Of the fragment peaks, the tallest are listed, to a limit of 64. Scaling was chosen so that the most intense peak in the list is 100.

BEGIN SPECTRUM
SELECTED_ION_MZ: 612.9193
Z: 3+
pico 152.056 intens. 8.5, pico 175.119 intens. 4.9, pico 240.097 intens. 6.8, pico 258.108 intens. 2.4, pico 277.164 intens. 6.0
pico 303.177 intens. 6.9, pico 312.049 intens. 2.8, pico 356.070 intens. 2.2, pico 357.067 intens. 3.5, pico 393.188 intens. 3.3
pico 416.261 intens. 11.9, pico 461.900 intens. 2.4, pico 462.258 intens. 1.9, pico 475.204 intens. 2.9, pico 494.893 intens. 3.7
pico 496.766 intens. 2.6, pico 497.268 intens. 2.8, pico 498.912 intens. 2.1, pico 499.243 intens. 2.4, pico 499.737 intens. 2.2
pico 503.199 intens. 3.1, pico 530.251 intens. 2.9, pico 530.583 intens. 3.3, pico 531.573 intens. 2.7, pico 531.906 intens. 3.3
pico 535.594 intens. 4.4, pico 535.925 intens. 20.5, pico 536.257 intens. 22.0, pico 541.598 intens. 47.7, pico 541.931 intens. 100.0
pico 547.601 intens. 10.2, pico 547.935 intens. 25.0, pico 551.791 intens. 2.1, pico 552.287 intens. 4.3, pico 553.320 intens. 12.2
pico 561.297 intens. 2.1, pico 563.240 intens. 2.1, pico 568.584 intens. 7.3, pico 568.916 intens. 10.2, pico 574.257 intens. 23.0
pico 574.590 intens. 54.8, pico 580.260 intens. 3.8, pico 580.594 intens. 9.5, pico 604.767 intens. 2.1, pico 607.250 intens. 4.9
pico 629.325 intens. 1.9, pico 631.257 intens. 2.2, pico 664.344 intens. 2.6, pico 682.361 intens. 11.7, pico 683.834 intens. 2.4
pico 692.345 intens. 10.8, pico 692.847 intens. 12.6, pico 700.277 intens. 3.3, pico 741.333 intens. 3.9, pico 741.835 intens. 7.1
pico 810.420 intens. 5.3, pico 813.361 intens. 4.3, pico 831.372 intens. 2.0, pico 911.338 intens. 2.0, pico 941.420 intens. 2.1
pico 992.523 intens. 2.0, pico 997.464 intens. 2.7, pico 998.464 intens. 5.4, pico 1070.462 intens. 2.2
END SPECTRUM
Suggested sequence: EQGS[+79.9663]HQS[+79.9663]LQEHLQR [very strong]
Modified residues: phosphorylation on S4 and phosphorylation on S7
Chemical formula: C68H111N25O31P2
Calculated monoisotopic mass: 1835.7353 Da
Precursor error: +0.4 ppm
Matched intensity: 16%
Precursor neutral mass: 1835.736 Da
Order not shown by the fragments: E1-Q2, G3-S7
Explained peaks: {"y1": 175.119, "y2": 303.177, "y3": 416.261, "y4": 553.320, "y4++": 277.164, "y5": 682.361, "y6": 810.420, "y7++": 462.258, "b2": 258.108, "y8-H3PO4": 992.523, "y8-H3PO4++": 496.766, "y10-H3PO4++": 629.325, "y12-H3PO4++": 741.333, "b2-H2O": 240.097, "parent-H3PO4+++": 580.260, "y8-H3PO4++ isotope": 497.268}

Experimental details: Species listed for the study: Saccharomyces cerevisiae and Homo sapiens. Sample conditions: extract: phosphopeptides (Fe(III)-IMAC enrichment). Spectra were acquired on Orbitrap Fusion Lumos.